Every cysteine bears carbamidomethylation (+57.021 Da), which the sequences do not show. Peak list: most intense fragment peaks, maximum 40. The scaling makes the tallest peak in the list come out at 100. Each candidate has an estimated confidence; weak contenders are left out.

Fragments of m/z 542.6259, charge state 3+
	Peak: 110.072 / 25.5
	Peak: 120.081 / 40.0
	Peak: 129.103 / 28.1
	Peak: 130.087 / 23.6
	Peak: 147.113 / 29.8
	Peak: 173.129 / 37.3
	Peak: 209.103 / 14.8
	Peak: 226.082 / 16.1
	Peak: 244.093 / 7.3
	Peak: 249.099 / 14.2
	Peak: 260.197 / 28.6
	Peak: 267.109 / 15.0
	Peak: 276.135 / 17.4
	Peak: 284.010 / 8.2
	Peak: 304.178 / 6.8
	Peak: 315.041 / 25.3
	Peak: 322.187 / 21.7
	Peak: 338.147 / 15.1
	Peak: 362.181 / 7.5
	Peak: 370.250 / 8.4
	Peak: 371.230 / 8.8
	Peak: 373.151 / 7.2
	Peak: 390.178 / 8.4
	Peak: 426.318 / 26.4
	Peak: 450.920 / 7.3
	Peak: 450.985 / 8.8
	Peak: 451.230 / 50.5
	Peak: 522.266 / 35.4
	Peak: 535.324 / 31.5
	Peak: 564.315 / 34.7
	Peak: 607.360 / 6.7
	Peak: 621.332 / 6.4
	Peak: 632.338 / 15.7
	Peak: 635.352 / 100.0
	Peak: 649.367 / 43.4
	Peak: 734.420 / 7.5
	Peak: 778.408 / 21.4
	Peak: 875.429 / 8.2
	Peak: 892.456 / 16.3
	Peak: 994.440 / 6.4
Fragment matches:
- 147.113: y1
- 260.197: y2
- 535.324: y4
- 649.367: y5
- 778.408: y6
- 892.456: y7
- 322.187: b3
- 451.230: b4
- 564.315: b5
- 635.352: b6
- 734.420: b7
- 129.103: y1-H2O
- 130.087: y1-NH3
- 371.230: y3-NH3
- 632.338: y5-NH3
- 875.429: y7-NH3
- 304.178: b3-H2O
- 607.360: a6
- 209.103: internal AH
- 226.082: internal NE-H2O
- 244.093: internal NE
- 249.099: internal HE-H2O
- 267.109: internal HE
- 276.135: internal FQ
- 338.147: internal AHE
- 390.178: internal NFQ
- 110.072: H immonium
- 120.081: F immonium
Candidate sequences:
1) LAHEIAVNENFQLK	near certain
Modifications: none | Formula: C73H116N20O22 | Calculated mass: 1624.8573 Da | Protein match: T-complex protein 11-like protein 2 (TCP11L2, Q8N4U5) | Protein positions: 77-90 | Species: Homo sapiens | Observed mass: 1624.856 Da | Order taken from the database: L1-H3, F11-Q12

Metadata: Sample species: Homo sapiens. Fragmentation | HCD.